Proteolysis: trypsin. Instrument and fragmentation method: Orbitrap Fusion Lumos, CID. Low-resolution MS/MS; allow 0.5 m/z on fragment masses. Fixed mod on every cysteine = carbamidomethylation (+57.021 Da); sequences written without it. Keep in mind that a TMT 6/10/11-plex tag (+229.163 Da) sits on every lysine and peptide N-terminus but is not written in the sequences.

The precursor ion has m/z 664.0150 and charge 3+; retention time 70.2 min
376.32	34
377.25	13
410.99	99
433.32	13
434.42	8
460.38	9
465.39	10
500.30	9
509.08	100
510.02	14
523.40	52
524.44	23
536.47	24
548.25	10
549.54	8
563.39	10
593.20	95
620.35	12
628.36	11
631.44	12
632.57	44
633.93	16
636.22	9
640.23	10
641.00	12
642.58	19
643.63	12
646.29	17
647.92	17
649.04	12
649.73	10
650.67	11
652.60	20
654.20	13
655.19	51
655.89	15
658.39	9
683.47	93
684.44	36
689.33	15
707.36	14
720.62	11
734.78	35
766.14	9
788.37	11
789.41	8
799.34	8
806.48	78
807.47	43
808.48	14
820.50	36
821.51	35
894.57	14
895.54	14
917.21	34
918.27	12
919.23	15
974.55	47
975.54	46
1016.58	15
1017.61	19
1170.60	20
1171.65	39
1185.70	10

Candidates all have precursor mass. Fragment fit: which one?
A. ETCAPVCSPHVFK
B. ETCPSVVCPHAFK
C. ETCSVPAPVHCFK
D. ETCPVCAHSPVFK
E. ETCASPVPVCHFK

Answer: C, ETCSVPAPVHCFK. The counts of b and y ions that match are 10 for A, 7 for B, 19 for C, 11 for D and 15 for E.

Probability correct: 99%
Ion assignments:
y1: 376.32
y4²⁺: 410.99
b2 or y5²⁺: 460.38
y6²⁺: 509.08
y2: 523.40
y2 isotope: 524.44
b8²⁺: 536.47
y8²⁺: 593.20
b3: 620.35
y9²⁺: 642.58
parent-H2O³⁺: 658.39
y3: 683.47
y3 isotope: 684.44
b4-H2O: 689.33
b4: 707.36
b11²⁺: 734.78
y11²⁺: 766.14
b5: 806.48
b5 isotope: 807.47
y4: 820.50
b7: 974.55
y6: 1016.58
b9: 1170.60